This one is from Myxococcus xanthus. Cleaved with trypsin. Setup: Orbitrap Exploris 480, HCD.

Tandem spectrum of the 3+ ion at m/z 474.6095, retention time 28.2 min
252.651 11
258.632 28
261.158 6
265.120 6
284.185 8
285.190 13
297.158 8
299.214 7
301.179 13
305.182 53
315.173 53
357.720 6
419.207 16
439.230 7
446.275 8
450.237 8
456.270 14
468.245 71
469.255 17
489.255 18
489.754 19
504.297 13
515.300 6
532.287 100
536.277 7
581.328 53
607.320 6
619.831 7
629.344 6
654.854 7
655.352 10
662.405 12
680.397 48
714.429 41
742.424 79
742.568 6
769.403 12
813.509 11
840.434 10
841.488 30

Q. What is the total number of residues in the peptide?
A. It contains 12 residues.

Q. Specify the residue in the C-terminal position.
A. K, lysine.

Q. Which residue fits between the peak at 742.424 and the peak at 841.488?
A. gap=99.064; residue=valine (V); residue mass=99.068

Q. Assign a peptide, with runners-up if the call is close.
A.
* FRDLPIVIYTGK - 99%

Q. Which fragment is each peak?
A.
internal YT: 265.120
y(3): 305.182
b(5)²⁺: 315.173
b(3): 419.207
y(4)-H2O: 450.237
y(4): 468.245
b(4): 532.287
y(5): 581.328
b(5): 629.344
y(6): 680.397
a(6): 714.429
b(6): 742.424
b(7): 841.488

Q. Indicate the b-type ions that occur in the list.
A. b3, b4, b5, b6 and b7.

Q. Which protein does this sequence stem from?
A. histidine kinase (HNV28_12560, A0A7Y4IHB7), residues 2282 to 2293; number of other genes with the same peptide: 1.

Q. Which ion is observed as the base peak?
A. The signal at m/z 532.287 is annotated b(4): the first 4 residues (FRDL), charge 1+.